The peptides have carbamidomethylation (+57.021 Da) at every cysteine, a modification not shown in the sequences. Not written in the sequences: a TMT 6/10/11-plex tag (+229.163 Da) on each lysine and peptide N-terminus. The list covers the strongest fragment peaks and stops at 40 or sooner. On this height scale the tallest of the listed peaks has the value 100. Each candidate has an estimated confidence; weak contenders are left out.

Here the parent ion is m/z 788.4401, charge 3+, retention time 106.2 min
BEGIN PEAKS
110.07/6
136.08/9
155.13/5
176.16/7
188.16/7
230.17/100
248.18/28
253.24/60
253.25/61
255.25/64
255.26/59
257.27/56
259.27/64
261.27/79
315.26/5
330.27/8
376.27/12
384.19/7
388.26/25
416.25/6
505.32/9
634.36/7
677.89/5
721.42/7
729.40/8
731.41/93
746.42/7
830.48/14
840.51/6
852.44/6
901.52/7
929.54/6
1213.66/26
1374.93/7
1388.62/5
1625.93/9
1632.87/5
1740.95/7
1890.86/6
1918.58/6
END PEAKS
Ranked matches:
* WMM(ox)VKPNTAVPEEK [50%]
* WM(ox)MVKPNTAVPEEK [45%]
The peaks do not settle the modification site.
From protein: 2-oxoglutarate dehydrogenase, mitochondrial (MGAL_10B090584, A0A8B6D0A9)
Protein positions: 575-588
Peak annotations (first sequence):
- 230.17: cleaved tag
- 376.27: y1
- 384.19: int PNTA
- 388.26: a1
- 416.25: b1
- 505.32: y2
- 634.36: y3
- 729.40: b4-CH4SO
- 731.41: y4
- 830.48: y5
- 901.52: y6
- 1213.66: y9

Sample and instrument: Derived from Mytilus galloprovincialis. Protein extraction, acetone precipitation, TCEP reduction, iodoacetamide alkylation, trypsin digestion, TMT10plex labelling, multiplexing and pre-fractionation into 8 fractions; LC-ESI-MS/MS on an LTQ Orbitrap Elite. The sample: material: oocytes; multiplexed conditions: seawater control, DMSO 1.5 M, ethylene glycol 1.5 M, each cryoprotectant with flash freezing or monitored slow freezing; fraction: 8. Digest: trypsin. Instrument for these spectra: LTQ Orbitrap Elite.